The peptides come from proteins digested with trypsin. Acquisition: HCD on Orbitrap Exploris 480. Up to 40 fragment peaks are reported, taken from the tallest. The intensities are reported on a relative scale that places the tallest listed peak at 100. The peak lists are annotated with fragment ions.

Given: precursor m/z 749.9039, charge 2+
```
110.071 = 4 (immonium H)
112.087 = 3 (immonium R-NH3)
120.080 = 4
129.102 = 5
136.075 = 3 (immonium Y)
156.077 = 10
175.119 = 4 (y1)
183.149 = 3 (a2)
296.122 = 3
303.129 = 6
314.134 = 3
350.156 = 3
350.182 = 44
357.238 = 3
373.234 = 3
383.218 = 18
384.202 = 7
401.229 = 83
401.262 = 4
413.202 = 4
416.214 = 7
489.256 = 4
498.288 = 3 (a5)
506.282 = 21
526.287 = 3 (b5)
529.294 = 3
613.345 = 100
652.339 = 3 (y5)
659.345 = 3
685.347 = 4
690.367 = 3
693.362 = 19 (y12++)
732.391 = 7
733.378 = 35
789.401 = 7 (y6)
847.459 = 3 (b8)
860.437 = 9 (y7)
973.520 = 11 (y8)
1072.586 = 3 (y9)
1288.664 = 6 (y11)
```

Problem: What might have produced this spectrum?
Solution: IPSEVLAHSYNLR, very high